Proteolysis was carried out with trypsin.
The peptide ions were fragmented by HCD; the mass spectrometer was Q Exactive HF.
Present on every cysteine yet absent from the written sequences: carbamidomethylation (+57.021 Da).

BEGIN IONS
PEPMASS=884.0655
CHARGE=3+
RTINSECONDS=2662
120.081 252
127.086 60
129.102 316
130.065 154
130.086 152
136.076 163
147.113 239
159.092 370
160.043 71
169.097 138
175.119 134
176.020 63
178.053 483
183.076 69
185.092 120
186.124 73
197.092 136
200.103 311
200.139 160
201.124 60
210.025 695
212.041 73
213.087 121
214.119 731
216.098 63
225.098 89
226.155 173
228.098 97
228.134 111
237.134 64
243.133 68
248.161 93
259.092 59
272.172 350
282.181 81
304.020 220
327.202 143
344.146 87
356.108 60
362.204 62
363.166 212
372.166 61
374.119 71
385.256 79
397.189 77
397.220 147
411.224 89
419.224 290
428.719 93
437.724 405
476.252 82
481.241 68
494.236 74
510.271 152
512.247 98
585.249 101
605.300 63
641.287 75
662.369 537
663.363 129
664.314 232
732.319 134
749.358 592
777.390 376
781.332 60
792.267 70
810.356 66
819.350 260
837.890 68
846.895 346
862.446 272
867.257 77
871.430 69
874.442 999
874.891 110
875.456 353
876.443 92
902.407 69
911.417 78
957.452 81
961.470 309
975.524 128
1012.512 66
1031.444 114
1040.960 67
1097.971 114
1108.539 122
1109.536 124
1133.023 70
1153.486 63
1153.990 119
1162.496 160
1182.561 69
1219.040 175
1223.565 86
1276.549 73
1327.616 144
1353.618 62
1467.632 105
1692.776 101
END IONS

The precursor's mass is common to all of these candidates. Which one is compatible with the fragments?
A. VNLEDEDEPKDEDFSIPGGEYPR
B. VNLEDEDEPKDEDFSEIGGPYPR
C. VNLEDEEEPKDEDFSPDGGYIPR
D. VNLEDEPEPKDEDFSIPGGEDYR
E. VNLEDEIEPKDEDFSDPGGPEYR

Pick C, VNLEDEEEPKDEDFSPDGGYIPR. For the b and y ions, the match counts are 7 for A, 8 for B, 20 for C, 6 for D and 6 for E.

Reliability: very strong
Ion assignments: 175.119 y1; 272.172 y2; 385.256 y3; 662.369 y6; 777.390 y7; 874.442 y8; 437.724 y8++; 961.470 y9; 481.241 y9++; 1108.539 y10; 1223.565 y11; 1467.632 y13; 1692.776 y15; 846.895 y15++; 911.417 y16++; 1097.971 y19++; 1162.496 y20++; 1219.040 y21++; 214.119 b2; 327.202 b3; 428.719 y8-H2O++; 837.890 y15-H2O++; 902.407 y16-H2O++; 1031.444 y18-H2O++; 1153.486 y20-H2O++; 1153.990 y20-NH3++; 197.092 b2-NH3; 186.124 a2; 185.092 internal SP; 200.139 internal NL-CO; 213.087 internal PD; 226.155 internal PK; 228.134 internal NL; 243.133 internal LE; 259.092 internal EE; 356.108 internal EDE-H2O; 374.119 internal EDE; 585.249 internal PKDED; 732.319 internal PKDEDF; 120.081 F immonium; 136.076 Y immonium; 1109.536 y10 isotope